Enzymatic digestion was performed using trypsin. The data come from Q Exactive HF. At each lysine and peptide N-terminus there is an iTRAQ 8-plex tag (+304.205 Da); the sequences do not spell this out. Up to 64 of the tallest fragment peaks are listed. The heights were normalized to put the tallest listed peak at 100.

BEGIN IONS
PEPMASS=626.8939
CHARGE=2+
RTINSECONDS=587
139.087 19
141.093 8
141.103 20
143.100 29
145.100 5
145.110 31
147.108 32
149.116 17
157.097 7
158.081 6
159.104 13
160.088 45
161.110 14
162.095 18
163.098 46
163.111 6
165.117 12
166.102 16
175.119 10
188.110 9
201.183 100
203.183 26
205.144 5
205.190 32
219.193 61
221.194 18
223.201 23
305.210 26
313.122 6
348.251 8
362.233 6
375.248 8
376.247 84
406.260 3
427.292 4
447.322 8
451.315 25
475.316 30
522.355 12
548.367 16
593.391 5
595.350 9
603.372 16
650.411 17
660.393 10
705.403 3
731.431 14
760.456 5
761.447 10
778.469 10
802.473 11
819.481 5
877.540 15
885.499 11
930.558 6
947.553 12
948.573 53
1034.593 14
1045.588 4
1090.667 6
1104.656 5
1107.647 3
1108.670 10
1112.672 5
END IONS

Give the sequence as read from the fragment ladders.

The precursor ion at m/z 626.8939 carries charge 2+, so its neutral mass is 1251.773 Da.

y series, read from the C-terminus, beginning at water plus a proton (19.018):
y1 451.315: +432.297 = K(+304.21)
y2 522.355: +71.040 = A
y3 593.391: +71.036 = A
y4 650.411: +57.020 = G
y5 778.469: +128.058 = Q
y6 877.540: +99.071 = V
From the final y ion to the whole peptide (MH+): 375.24 = A with the terminal +304.21

b ions, from the N-terminus, starting at a proton (1.007):
b1 376.247: +375.240 = A with the terminal +304.21
b2 475.316: +99.069 = V
b3 603.372: +128.056 = Q
b4 660.393: +57.021 = G
b5 731.431: +71.038 = A
b6 802.473: +71.042 = A
From the final b ion to the whole peptide (MH+ minus water): 432.30 = K(+304.21)

The match is the peptide AVQGAAK. Its calculated mass is 1251.776 Da.

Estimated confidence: high
Interpreted peaks: 305.210 = whole tag | 348.251 = a1 | 376.247 = b1 | 447.322 = a2 | 451.315 = y1 | 475.316 = b2 | 522.355 = y2 | 593.391 = y3 | 603.372 = b3 | 650.411 = y4 | 660.393 = b4 | 731.431 = b5 | 761.447 = y5-NH3 | 778.469 = y5 | 802.473 = b6 | 877.540 = y6